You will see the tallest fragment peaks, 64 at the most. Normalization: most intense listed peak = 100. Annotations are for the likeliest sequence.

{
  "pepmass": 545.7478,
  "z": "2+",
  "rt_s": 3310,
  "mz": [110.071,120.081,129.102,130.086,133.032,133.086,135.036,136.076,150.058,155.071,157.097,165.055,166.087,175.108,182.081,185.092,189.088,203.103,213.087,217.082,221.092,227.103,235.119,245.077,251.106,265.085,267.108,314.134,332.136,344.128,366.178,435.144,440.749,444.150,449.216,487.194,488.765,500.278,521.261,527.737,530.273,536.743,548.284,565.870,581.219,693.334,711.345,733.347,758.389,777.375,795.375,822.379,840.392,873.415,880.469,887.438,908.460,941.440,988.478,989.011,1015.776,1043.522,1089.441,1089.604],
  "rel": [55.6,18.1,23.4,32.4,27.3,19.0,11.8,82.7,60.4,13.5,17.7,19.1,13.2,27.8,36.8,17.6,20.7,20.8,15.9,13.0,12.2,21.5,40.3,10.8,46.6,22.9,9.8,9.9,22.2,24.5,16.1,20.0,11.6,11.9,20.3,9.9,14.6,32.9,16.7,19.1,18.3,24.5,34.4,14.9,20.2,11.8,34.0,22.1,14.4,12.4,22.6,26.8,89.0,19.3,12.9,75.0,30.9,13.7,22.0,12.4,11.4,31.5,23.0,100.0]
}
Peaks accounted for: 150.058 y1; 251.106 y2; 235.119 b2; 449.216 b4; 548.284 b5; 711.345 b6; 840.392 b7; 941.440 b8; 332.136 b3-H2O; 530.273 b5-H2O; 693.334 b6-H2O; 822.379 b7-H2O; 536.743 precursor-H2O++; 110.071 imm. H; 136.076 imm. Y
Best hit: HPDVVYETM
Match probability: 99%
Other contenders: none found
PTMs: none; Theoretical neutral mass: 1089.4801 Da; Share of listed intensity explained: 35%; Cleavages seen: 6 of 8; Protein's organism: Homo sapiens; Stretches of unproven order: H1-P2, D3-V4

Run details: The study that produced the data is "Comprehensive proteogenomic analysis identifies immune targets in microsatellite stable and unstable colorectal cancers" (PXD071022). Organism: Homo sapiens. Sample conditions: material: primary tumor tissue (rectum); clinical group: rectum adenocarcinoma; extract: HLA class I peptides (W6/32 immunoprecipitation). The workflow contained no protease digestion step. These spectra were measured on Orbitrap Ascend.